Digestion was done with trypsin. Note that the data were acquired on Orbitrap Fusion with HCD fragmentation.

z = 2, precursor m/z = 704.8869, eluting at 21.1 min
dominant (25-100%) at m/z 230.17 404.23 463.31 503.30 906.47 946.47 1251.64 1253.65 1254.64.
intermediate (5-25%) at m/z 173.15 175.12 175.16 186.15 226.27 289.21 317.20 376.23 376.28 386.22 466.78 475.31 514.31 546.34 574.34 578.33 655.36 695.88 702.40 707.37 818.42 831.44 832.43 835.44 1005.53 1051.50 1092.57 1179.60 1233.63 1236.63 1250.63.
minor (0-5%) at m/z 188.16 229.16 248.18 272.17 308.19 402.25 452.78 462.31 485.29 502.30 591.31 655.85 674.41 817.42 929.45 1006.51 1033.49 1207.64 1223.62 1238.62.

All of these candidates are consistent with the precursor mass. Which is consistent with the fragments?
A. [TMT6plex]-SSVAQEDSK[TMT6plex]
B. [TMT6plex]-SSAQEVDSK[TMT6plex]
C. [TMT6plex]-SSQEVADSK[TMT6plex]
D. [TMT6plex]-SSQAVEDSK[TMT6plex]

[TMT6plex]-SSVAQEDSK[TMT6plex], candidate A.

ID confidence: 99%
Labelled peaks:
- 230.17: cleaved tag
- 463.31: y2
- 946.47: b7
- 503.30: b3
- 906.47: y6
- 404.23: b2
- 574.34: b4
- 475.31: a3
- 317.20: b1
- 835.44: y5
- 702.40: b5
- 707.37: y4
- 695.88: p-H2O^2+
- 578.33: y3
- 831.44: b6
- 376.28: y1
- 1005.53: y7
- 289.21: a1
- 1092.57: y8
- 386.22: b2-H2O
- 546.34: a4
- 1033.49: b8
- 485.29: b3-H2O
- 817.42: y5-H2O